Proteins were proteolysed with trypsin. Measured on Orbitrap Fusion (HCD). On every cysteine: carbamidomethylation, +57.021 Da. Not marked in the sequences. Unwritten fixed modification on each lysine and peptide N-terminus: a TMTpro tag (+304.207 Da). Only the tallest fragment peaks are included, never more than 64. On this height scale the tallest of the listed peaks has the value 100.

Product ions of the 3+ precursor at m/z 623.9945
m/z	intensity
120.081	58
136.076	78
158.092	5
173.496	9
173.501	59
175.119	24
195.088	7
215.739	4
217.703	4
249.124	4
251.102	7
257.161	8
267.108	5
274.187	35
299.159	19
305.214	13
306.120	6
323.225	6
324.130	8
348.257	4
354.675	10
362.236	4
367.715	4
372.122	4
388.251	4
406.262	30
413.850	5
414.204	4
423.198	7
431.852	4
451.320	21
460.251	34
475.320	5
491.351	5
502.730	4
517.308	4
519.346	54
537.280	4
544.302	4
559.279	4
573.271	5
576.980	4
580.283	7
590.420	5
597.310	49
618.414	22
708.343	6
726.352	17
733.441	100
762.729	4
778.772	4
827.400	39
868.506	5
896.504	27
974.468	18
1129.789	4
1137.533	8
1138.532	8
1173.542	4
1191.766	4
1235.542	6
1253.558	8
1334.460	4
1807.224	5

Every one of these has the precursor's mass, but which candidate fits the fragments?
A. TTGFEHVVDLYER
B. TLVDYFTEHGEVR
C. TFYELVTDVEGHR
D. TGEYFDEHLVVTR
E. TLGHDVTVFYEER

Answer: B

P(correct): 0.99
Assignments:
120.081	imm. F
136.076	imm. Y
158.092	y1-NH3
175.119	y1
195.088	int. HG
249.124	int. FT
257.161	y2-NH3
267.108	int. EH
274.187	y2
299.159	y5++
305.214	intact tag
306.120	int. EHG-H2O
324.130	int. EHG
354.675	y6-H2O++
406.262	b1
414.204	y7++
423.198	int. HGEV
460.251	y4
491.351	a2
519.346	b2
580.283	y5-NH3
590.420	a3
597.310	y5
618.414	b3
708.343	y6-H2O
726.352	y6
733.441	b4
827.400	y7
868.506	a5
896.504	b5
974.468	y8
1137.533	y9
1138.532	y9 13C
1235.542	y10-NH3